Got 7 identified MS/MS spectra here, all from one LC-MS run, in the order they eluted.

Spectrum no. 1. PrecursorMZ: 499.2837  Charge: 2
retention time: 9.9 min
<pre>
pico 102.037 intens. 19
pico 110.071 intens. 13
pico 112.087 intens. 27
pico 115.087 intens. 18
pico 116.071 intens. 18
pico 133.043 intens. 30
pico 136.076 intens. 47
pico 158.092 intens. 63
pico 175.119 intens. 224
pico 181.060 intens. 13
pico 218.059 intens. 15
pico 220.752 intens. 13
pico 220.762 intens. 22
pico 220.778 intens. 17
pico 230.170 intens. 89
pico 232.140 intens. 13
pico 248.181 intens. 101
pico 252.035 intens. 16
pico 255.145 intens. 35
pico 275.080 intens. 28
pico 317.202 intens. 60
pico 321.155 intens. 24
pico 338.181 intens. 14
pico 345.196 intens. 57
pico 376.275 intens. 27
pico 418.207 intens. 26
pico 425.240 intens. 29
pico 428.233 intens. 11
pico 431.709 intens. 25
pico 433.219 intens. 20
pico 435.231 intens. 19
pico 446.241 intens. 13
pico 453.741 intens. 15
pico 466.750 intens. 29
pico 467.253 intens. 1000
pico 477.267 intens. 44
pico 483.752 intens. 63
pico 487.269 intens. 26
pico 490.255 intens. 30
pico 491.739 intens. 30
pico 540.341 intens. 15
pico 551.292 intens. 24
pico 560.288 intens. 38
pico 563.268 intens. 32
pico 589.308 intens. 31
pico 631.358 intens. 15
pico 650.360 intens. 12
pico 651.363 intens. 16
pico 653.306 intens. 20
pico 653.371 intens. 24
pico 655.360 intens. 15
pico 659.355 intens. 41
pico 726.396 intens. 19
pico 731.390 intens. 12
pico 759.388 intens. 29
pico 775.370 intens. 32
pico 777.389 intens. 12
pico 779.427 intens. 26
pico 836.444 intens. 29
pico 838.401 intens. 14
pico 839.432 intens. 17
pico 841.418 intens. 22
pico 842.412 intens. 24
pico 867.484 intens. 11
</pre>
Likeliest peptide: (+229.16)-DAAPAAPR - confident, 98%
Modifications: a TMT 6/10/11-plex tag on the N-terminus
Theoretical neutral mass: 996.5555 Da
Bonds covered: 5 of 7
Measured neutral mass: 996.553 Da
Residues whose order the peaks leave open: P4-A5
What each peak is: 112.087 immonium R-NH3; 158.092 y1-NH3; 175.119 y1; 230.170 whole tag; 255.145 y2-NH3; 317.202 a1; 345.196 b1; 487.269 b3; 653.371 y7; 655.360 b5; 726.396 b6

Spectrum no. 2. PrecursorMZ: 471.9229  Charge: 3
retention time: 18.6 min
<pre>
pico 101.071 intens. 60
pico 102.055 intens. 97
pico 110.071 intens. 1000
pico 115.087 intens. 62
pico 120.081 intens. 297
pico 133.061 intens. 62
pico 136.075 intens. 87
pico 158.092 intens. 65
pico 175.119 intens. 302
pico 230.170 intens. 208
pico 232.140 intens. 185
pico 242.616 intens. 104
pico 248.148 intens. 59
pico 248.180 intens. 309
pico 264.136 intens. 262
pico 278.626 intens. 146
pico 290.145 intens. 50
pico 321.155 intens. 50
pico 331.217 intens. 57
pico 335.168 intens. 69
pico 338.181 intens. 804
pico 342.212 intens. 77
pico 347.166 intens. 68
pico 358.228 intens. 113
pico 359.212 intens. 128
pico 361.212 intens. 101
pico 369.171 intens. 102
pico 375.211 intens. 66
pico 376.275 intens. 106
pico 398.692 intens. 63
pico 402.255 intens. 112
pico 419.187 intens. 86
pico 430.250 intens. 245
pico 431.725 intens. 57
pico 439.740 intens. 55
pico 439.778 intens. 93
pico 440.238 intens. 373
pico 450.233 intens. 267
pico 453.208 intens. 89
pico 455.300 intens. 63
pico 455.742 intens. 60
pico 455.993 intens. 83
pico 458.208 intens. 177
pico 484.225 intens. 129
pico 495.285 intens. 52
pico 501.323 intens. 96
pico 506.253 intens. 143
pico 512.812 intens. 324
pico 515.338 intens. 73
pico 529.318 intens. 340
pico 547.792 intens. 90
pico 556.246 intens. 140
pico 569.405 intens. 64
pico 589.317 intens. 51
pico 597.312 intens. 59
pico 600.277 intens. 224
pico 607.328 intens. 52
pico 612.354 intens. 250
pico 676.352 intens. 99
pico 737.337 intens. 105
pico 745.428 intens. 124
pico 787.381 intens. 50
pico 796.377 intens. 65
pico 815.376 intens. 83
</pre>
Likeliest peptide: (+229.16)-TALTEIHEDR - confident, 99%
Modifications: a TMT 6/10/11-plex tag on the N-terminus
Theoretical neutral mass: 1412.7462 Da
Bonds covered: 8 of 9
Measured neutral mass: 1412.747 Da
Residues whose order the peaks leave open: T4-E5
What each peak is: 102.055 immonium E; 110.071 immonium H; 158.092 y1-NH3; 175.119 y1; 230.170 whole tag; 278.626 y4 2+; 290.145 y2; 331.217 b1; 335.168 y5 2+; 402.255 b2; 419.187 y3; 515.338 b3; 556.246 y4; 745.428 b5
Probable second peptide in the scan: (+229.16)-EAVM(+15.99)HFDYR, charge 3, m/z 471.57; its peaks: 338.181 y2; 430.250 b2; 453.208 y3; 529.318 b3; 600.277 y4; 676.352 b4; 737.337 y5

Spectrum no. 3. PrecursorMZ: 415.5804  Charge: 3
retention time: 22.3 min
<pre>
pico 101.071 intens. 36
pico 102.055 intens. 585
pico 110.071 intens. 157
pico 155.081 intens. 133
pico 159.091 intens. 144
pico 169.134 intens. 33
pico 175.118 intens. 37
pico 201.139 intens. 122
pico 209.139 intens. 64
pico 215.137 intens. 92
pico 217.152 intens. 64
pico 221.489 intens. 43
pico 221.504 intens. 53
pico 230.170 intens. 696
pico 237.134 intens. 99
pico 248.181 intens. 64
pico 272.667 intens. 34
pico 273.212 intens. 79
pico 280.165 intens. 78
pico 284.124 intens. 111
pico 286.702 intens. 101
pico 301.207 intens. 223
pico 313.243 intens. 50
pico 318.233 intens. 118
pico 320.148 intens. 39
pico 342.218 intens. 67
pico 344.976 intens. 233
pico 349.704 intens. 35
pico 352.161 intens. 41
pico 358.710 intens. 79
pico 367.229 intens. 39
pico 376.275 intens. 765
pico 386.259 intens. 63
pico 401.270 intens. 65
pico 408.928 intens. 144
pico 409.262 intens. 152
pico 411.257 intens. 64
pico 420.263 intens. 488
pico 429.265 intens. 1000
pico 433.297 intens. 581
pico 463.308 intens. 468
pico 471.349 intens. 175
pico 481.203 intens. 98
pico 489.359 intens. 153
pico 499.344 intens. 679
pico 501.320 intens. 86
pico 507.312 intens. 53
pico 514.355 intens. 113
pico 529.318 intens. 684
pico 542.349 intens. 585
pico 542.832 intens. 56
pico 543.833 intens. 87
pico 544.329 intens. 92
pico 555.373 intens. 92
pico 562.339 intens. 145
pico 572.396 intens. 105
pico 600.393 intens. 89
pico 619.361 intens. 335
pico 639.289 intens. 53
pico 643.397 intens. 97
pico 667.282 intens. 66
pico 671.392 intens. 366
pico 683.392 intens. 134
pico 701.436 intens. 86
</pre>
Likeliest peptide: (+229.16)-LEGPGEGK(+229.16) - confident, 99%
Modifications: a TMT 6/10/11-plex tag on the N-terminus and a TMT 6/10/11-plex tag on K8
Theoretical neutral mass: 1243.7178 Da
Bonds covered: 5 of 7
Measured neutral mass: 1243.719 Da
Residues whose order the peaks leave open: L1-G3
What each peak is: 102.055 immonium E; 217.152 y2 2+; 230.170 whole tag; 272.667 y3-H2O 2+; 284.124 internal EGP; 349.704 y5-H2O 2+; 358.710 y5 2+; 376.275 y1; 433.297 y2; 501.320 a3; 529.318 b3; 544.329 y3-H2O; 562.339 y3; 619.361 y4; 683.392 b5

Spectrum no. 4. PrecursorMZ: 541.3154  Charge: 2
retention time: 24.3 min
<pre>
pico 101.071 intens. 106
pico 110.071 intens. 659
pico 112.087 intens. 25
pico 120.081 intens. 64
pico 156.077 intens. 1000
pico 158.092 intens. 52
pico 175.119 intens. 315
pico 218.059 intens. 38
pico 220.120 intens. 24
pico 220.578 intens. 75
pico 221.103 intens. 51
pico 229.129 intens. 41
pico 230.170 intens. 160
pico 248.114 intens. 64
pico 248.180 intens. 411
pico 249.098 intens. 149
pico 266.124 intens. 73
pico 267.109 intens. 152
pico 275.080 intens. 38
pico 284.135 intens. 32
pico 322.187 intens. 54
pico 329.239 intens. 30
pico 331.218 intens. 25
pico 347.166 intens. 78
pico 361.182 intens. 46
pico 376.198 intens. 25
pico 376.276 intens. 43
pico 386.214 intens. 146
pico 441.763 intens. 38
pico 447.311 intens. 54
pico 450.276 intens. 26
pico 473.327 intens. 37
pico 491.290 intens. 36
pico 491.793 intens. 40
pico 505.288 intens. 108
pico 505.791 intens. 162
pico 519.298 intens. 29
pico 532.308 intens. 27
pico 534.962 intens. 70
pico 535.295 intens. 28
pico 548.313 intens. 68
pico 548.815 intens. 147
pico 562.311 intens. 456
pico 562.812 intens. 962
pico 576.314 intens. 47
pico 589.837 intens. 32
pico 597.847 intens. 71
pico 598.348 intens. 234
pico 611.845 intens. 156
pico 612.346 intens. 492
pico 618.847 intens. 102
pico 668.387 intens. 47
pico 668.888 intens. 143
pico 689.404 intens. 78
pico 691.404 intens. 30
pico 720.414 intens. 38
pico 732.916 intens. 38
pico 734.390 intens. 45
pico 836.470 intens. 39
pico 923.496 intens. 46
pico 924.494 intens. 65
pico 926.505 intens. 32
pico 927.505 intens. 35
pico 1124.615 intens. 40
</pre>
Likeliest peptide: (+229.16)-TSSALFAR - probable, 90%
Modifications: a TMT 6/10/11-plex tag on the N-terminus
Theoretical neutral mass: 1080.6130 Da
Bonds covered: 6 of 7
Measured neutral mass: 1080.616 Da
Residues whose order the peaks leave open: none
What each peak is: 112.087 immonium R-NH3; 120.081 immonium F; 158.092 y1-NH3; 175.119 y1; 229.129 y2-NH3; 230.170 whole tag; 331.218 b1; 376.198 y3-NH3; 505.288 b3; 532.308 precursor-H2O 2+; 576.314 b4; 689.404 b5; 734.390 y7-NH3; 836.470 b6

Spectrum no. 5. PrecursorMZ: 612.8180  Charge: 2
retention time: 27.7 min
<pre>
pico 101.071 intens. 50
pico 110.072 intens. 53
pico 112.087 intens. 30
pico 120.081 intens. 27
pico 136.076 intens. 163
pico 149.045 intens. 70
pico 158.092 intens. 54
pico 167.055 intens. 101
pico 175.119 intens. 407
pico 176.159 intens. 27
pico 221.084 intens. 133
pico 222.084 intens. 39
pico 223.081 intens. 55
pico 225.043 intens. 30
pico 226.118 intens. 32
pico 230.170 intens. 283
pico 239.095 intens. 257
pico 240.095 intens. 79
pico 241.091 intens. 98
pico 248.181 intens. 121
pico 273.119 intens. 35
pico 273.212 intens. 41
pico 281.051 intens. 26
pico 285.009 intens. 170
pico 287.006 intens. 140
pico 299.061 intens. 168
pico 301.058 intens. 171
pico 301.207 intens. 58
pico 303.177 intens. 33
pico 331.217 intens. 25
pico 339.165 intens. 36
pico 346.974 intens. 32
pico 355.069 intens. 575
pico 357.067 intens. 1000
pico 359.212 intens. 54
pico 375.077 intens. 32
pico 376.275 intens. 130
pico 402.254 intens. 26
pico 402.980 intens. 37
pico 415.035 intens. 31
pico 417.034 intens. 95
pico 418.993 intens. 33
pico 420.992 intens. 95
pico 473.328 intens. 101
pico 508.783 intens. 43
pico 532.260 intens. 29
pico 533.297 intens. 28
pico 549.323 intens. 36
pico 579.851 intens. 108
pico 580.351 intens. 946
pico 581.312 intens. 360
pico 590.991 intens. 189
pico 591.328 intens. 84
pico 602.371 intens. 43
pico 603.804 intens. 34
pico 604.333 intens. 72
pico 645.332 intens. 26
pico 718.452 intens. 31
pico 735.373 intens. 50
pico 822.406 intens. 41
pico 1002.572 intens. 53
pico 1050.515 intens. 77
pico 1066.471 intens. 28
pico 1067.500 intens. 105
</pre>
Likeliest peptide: (+229.16)-ATMAMSLDR - probable, 90%
Modifications: a TMT 6/10/11-plex tag on the N-terminus
Theoretical neutral mass: 1223.6205 Da
Bonds covered: 7 of 8
Measured neutral mass: 1223.621 Da
Residues whose order the peaks leave open: L7-D8
What each peak is: 112.087 immonium R-NH3; 158.092 y1-NH3; 175.119 y1; 230.170 whole tag; 273.119 y2-NH3; 273.212 a1; 301.207 b1; 402.254 b2; 533.297 b3; 604.333 b4; 735.373 b5; 822.406 b6; 1050.515 b8

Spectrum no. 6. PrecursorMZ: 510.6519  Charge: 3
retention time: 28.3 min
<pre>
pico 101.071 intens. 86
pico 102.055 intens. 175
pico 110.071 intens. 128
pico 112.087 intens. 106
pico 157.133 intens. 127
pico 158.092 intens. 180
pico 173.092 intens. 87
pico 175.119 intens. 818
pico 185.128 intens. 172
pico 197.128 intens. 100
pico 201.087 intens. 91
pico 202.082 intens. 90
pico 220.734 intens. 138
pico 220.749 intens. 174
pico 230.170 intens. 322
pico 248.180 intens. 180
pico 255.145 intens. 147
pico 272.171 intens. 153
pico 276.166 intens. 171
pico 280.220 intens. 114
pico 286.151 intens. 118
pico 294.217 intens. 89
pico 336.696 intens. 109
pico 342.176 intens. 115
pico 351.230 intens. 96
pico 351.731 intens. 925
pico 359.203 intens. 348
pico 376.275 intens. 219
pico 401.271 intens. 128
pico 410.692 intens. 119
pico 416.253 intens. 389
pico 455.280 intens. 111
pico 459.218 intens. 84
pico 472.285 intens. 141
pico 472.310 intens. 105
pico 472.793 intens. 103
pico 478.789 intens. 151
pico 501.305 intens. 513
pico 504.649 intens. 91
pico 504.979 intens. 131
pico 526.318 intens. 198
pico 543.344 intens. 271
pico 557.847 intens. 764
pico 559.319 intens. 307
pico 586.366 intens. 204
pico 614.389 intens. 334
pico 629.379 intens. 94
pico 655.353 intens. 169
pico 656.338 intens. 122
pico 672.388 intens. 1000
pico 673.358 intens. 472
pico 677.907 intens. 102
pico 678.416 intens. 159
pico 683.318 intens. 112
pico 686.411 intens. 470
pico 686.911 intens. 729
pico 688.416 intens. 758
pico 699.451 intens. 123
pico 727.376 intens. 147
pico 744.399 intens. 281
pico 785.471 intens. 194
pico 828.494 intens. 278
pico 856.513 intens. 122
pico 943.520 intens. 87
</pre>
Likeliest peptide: (+229.16)-K(+229.16)DEIGILQR - confident, 99%
Modifications: a TMT 6/10/11-plex tag on the N-terminus and a TMT 6/10/11-plex tag on K1
Theoretical neutral mass: 1528.9343 Da
Bonds covered: 8 of 8
Measured neutral mass: 1528.934 Da
Residues whose order the peaks leave open: none
What each peak is: 101.071 immonium Q; 102.055 immonium E; 112.087 immonium R-NH3; 158.092 y1-NH3; 175.119 y1; 230.170 whole tag; 286.151 y2-NH3; 294.217 b1 2+; 351.731 b2 2+; 416.253 b3 2+; 472.793 b4 2+; 501.305 b5 2+; 504.649 precursor-H2O 3+; 504.979 precursor-NH3 3+; 557.847 b6 2+; 586.366 y5; 614.389 b7 2+; 678.416 b8 2+; 699.451 y6; 828.494 y7; 943.520 y8

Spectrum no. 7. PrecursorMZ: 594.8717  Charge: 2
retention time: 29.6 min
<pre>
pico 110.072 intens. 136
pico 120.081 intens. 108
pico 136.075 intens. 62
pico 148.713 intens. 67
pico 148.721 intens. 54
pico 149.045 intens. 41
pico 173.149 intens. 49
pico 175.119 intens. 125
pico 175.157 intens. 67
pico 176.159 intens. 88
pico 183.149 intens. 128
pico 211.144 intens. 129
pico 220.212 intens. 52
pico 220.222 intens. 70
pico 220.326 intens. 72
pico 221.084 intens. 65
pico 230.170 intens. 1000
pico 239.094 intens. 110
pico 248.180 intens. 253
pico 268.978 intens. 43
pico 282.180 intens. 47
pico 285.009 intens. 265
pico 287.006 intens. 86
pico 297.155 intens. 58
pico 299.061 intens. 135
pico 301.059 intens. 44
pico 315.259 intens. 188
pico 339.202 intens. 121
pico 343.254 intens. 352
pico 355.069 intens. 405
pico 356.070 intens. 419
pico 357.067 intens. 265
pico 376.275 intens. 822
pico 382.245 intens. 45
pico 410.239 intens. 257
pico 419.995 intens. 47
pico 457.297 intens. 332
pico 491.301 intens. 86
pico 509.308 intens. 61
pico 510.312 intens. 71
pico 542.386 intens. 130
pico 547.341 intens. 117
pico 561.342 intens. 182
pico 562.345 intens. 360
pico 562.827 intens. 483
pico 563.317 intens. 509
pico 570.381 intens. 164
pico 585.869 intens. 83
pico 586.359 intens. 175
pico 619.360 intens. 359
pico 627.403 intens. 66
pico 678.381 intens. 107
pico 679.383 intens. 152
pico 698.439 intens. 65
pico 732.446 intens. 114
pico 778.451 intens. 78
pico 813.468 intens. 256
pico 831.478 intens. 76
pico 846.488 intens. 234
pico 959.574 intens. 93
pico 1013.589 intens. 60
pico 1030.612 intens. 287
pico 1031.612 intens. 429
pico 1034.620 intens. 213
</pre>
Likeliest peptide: (+229.16)-LNIGADK(+229.16) - confident, 99%
Modifications: a TMT 6/10/11-plex tag on the N-terminus and a TMT 6/10/11-plex tag on K7
Theoretical neutral mass: 1187.7280 Da
Bonds covered: 6 of 6
Measured neutral mass: 1187.729 Da
Residues whose order the peaks leave open: none
What each peak is: 230.170 whole tag; 315.259 a1; 343.254 b1; 376.275 y1; 457.297 b2; 491.301 y2; 542.386 a3; 562.345 y3; 570.381 b3; 585.869 precursor-H2O 2+; 586.359 precursor-NH3 2+; 619.360 y4; 627.403 b4; 698.439 b5; 732.446 y5; 813.468 b6; 846.488 y6

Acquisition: Material from Oceanidesulfovibrio marinus was analysed. Conditions of this sample: run type: fraction series; strain: CS1; material: cells. For digestion, trypsin was used. Instrument used: Q Exactive Plus. Fragmentation used: HCD.